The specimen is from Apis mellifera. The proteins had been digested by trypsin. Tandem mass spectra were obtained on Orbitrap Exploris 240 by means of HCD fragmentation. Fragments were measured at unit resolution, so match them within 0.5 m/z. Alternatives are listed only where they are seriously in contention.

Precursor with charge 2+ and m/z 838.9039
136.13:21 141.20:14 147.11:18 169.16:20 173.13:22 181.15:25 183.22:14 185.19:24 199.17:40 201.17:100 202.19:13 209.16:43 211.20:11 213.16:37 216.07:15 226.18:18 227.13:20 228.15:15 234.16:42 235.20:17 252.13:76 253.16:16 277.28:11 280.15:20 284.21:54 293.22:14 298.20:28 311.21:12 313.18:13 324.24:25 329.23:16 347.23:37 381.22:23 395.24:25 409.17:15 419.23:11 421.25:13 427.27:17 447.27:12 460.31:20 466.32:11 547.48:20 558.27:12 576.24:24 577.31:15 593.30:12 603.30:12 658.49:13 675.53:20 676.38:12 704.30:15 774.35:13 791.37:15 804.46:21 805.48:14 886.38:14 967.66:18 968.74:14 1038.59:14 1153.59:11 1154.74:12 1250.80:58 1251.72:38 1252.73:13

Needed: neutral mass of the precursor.
It is 1675.793 Da, since (m/z − 1.00728) × 2 gives that value.

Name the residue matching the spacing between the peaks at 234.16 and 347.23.
Peak-to-peak difference 113.07; matches leucine or isoleucine (L/I), residue mass 113.08.

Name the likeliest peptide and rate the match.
{"EPAEPDAYEQSILSK": "99%"}

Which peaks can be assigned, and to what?
- y11, 1250.80
- b2-H2O, 209.16
- y2, 234.16
- a2, 199.17
- y11 M+1, 1251.72
- y3, 347.23
- b3, 298.20
- imm. Y, 136.13
- y7, 804.46
- b2, 227.13
- y5, 547.48
- y6, 675.53
- b3-H2O, 280.15
- y4, 460.31
- y1, 147.11
- y8, 967.66
- b4, 427.27
- y3-H2O, 329.23
- b4-H2O, 409.17
- y9, 1038.59
- y8 M+1, 968.74
- y10, 1153.59

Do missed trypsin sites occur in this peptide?
No site was missed.

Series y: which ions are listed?
y1, y2, y3, y4, y5, y6, y7, y8, y9, y10 and y11.